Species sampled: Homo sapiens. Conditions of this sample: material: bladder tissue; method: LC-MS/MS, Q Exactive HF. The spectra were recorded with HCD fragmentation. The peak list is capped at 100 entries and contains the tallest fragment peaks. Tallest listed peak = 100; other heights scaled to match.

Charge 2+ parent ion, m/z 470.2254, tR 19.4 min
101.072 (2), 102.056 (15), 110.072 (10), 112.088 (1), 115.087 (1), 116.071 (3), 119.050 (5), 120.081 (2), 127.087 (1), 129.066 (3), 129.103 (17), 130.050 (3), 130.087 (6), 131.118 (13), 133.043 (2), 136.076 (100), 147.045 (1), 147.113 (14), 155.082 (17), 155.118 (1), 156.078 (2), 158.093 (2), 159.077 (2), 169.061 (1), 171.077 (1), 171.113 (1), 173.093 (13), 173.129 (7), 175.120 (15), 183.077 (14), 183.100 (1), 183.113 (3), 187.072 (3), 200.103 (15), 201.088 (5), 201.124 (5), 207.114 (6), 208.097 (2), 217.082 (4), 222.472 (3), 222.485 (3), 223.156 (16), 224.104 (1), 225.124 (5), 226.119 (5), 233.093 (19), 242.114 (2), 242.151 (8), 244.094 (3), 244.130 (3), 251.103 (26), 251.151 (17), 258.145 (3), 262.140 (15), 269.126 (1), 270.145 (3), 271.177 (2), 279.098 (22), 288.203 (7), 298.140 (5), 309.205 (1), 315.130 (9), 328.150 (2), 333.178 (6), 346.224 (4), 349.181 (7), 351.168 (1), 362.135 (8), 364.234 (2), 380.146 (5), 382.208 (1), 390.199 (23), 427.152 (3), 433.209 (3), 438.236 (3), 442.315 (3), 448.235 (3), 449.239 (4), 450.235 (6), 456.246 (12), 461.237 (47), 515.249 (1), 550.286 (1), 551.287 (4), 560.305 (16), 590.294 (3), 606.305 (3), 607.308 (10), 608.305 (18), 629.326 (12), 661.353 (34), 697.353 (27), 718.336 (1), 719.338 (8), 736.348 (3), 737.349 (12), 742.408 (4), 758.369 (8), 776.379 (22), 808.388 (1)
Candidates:
1) YDTVAGADK (almost certain)
Modifications: none | Calculated monoisotopic mass: 938.4345 Da | Intensity explained: 51% | Bonds covered: 8 of 8 | Protein's organism: Homo sapiens | Neutral mass: 938.436 Da | Order not fixed by the main ion series: none
Fragment annotation:
147.113: y1
262.140: y2
333.178: y3
390.199: y4
461.237: y5
560.305: y6
661.353: y7
776.379: y8
279.098: b2
380.146: b3
129.103: y1-H2O
130.087: y1-NH3
244.130: y2-H2O
758.369: y8-H2O
362.135: b3-H2O
251.103: a2
101.072: AG-CO internal
129.066: AG internal
159.077: AD-CO internal
171.113: VA internal
173.129: TV-CO internal
183.113: TV-H2O internal
187.072: AD internal
200.103: AGA internal
201.124: TV internal
217.082: DT internal
244.094: GAD internal
315.130: AGAD internal
136.076: imm(Y)